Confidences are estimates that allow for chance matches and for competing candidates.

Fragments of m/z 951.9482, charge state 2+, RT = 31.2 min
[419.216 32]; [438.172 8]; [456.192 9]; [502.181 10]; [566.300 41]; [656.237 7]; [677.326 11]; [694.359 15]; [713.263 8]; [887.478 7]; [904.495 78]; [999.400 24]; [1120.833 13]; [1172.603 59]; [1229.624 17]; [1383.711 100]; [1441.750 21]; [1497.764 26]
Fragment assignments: 502.181 = b7-H2O | 566.300 = y5 | 656.237 = b9-H2O | 677.326 = y6-NH3 | 694.359 = y6 | 713.263 = b10-H2O | 887.478 = y8-NH3 | 904.495 = y8 | 999.400 = b13 | 1172.603 = y11 | 1229.624 = y12 | 1383.711 = y14 | 1497.764 = y16
Likeliest peptide: SGGGM(ox)GGPGGPGNPLQFGQSK
Probability correct: 90%
Also possible: nothing close
Formula: C79H123N25O28S | Theoretical neutral mass: 1901.8690 Da | Precursor error: +6.7 ppm | Cleavages seen: 7 of 20 | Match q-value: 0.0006 | Precursor neutral mass: 1901.882 Da | Order taken from the database: S1-M5, P8-G9, P11-N13, P14-L15, F17-K21

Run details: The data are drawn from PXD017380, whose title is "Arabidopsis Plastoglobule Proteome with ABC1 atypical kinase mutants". Organism(s): Arabidopsis thaliana. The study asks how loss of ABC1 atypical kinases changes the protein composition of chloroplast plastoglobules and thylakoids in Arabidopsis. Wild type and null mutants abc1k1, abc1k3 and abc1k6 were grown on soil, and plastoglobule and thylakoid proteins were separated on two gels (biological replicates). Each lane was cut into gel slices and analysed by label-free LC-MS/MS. For digestion, trypsin was used. Measured on Q Exactive.